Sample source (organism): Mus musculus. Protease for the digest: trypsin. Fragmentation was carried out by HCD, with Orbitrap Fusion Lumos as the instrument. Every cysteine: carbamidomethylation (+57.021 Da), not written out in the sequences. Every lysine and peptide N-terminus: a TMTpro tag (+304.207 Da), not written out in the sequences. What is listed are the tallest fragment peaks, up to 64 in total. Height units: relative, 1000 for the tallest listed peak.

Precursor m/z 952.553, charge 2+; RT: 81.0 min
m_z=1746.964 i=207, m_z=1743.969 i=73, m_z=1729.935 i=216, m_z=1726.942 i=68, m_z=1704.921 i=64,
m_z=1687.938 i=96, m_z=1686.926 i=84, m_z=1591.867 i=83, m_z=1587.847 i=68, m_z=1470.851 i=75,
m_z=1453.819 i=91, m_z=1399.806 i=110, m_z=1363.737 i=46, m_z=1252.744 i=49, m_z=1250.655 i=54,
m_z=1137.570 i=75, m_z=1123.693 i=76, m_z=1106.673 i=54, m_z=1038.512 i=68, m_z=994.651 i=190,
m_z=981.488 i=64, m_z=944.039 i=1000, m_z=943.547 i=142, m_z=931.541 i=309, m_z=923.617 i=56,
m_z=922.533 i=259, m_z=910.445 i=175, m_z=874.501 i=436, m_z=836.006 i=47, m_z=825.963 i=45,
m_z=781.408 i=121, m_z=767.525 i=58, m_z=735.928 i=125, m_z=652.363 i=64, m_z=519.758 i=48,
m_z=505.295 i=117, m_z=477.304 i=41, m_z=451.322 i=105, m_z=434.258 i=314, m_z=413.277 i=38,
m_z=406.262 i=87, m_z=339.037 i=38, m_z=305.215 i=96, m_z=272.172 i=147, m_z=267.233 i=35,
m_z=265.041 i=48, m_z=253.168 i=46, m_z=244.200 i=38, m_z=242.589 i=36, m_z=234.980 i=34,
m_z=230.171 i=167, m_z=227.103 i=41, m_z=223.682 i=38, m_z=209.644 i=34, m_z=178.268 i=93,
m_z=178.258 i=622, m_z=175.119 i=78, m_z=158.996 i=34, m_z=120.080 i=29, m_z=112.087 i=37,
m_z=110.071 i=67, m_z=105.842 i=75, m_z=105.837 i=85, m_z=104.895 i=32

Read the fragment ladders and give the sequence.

Taking the precursor at m/z 952.553 with its charge of 2+, we get a neutral mass of 1903.091 Da.

y series, read from the C-terminus, starting from water plus a proton (19.018):
y1 175.119: +156.101 = R
y2 272.172: +97.053 = P
y? 767.525: +495.353 = a gap, not read here
y? 923.617: +156.092 = possibly R, or G + V (order not shown)
y? 994.651: +71.034 = A
y? 1123.693: +129.042 = E
y? 1252.744: +129.051 = E
y? 1399.806: +147.062 = F
y? 1470.851: +71.045 = A
Final y -> MH+: 433.25 = E with the terminal +304.21

The b-ion series, read from the N-terminus, with a start of 1.007 (one proton):
b1 434.258: +433.251 = E with the terminal +304.21
b2 505.295: +71.037 = A
b3 652.363: +147.068 = F
b4 781.408: +129.045 = E
b5 910.445: +129.037 = E
b6 981.488: +71.043 = A
b7 1038.512: +57.024 = G
b8 1137.570: +99.058 = V
b9 1250.655: +113.085 = L/I
b10 1363.737: +113.082 = L/I

Between the cleavages of b 1363.737 and y 272.172, by the precursor mass: 269.20 = possibly L/I + R (order not shown)

Result: EAFEEAGVLL[269.20]PR, incomplete where a mass is shown. I and L are not distinguished.

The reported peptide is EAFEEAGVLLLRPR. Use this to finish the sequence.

LR accounts for the 269.20 gap (calc. 269.185).
Calculated mass 1903.085 Da; observed 1903.091 Da.

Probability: 0.99
Identified fragments: immonium R-NH3 = 112.09; immonium F = 120.08; y1 = 175.12; y2 = 272.17; intact tag = 305.22; a1 = 406.26; b1 = 434.26; a2 = 477.30; b2 = 505.30; b3 = 652.36; y13^2+ = 735.93; y6 = 767.53; b4 = 781.41; b5 = 910.45; y8 = 923.62; parent-H2O^2+ = 943.55; parent-NH3^2+ = 944.04; b6 = 981.49; y9 = 994.65; b7 = 1038.51; y10-NH3 = 1106.67; y10 = 1123.69; b8 = 1137.57; b9 = 1250.66; y11 = 1252.74; b10 = 1363.74; y12 = 1399.81; y13-NH3 = 1453.82; y13 = 1470.85